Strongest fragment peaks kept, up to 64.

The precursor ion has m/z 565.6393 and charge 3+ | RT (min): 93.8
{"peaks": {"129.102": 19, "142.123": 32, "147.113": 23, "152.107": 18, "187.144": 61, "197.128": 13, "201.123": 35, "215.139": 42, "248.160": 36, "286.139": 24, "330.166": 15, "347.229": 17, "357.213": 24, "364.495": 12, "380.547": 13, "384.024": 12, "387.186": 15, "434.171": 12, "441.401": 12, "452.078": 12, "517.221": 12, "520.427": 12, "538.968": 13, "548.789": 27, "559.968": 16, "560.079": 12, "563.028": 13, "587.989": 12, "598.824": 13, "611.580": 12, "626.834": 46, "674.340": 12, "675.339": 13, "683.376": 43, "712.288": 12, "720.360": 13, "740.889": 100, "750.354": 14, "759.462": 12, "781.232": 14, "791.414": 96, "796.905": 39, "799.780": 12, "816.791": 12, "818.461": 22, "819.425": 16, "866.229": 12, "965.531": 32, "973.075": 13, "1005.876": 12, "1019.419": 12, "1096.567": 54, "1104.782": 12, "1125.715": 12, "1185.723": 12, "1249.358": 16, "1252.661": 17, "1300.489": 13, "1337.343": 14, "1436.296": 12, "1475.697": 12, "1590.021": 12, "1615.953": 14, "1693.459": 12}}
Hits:
1. LTDLGVMFDKEVVTK (confident)
Modified residues: none
Chemical formula: C76H127N17O24S
Monoisotopic mass: 1693.8961 Da
Bonds covered: 10 of 14
Protein: Uncharacterized protein (CHLRE_01g054850v5, A0A2K3E8A6)
Position in protein: 144-158
Taxon: Chlamydomonas reinhardtii
Precursor neutral mass: 1693.896 Da
Stretches of unproven order: G5-V6, D9-V12
Marked peaks: 147.11 y1; 248.16 y2; 347.23 y3; 818.46 y7; 965.53 y8; 1096.57 y9; 548.79 y9^2; 1252.66 y11; 626.83 y11^2; 683.38 y12^2; 740.89 y13^2; 791.41 y14^2; 215.14 b2; 330.17 b3; 129.10 y1-H2O; 197.13 b2-H2O; 187.14 a2; 559.97 prec-NH3^3; 201.12 int(VT); 286.14 int(DLG); 357.21 int(KEV); 387.19 int(TDLG)

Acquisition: Species of origin: Chlamydomonas reinhardtii. Conditions of this sample: material: soluble secretome of mating gametes; extract: SDS-PAGE gel slice, tryptic digest. The proteins underwent trypsin digestion. What were the spectra measured on? Orbitrap Fusion.